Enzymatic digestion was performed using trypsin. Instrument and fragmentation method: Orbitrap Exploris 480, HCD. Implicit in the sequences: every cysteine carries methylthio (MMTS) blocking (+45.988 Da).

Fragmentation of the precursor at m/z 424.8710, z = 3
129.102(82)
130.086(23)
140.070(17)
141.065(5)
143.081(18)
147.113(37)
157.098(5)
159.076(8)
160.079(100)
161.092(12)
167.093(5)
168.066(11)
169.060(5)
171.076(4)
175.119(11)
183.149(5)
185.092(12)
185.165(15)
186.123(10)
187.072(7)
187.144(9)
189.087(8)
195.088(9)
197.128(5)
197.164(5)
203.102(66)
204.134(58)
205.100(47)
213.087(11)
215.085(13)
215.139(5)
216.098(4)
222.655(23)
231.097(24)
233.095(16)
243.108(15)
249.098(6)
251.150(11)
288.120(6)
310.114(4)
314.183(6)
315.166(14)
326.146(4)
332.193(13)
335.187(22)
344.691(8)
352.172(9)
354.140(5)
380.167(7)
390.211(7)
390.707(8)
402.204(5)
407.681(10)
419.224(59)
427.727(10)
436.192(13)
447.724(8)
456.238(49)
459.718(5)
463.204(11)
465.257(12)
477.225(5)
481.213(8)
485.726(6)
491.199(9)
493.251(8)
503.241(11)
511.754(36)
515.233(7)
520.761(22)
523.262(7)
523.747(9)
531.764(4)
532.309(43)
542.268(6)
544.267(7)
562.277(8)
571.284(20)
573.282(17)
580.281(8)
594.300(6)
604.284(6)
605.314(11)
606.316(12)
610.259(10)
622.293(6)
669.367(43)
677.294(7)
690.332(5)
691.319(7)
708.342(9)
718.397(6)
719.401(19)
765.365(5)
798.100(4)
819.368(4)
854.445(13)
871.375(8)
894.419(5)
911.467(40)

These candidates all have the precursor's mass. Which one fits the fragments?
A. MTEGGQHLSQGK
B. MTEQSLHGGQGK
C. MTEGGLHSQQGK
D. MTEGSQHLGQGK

A.

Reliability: 99%
Marked peaks:
147.113,y1
204.134,y2
332.193,y3
419.224,y4
532.309,y5
669.367,y6
335.187,y6++
854.445,y8
427.727,y8++
911.467,y9
456.238,y9++
520.761,y10++
571.284,y11++
233.095,b2
129.102,y1-H2O
130.086,y1-NH3
186.123,y2-H2O
314.183,y3-H2O
315.166,y3-NH3
390.211,y7-H2O++
390.707,y7-NH3++
447.724,y9-NH3++
511.754,y10-H2O++
562.277,y11-H2O++
215.085,b2-H2O
205.100,a2
159.076,EG-CO internal
169.060,EG-H2O internal
187.072,EG internal
203.102,TE-CO internal
213.087,TE-H2O internal
216.098,SQ internal
231.097,TE internal
243.108,GGQ internal
251.150,HL internal
288.120,TEG internal
380.167,GGQH internal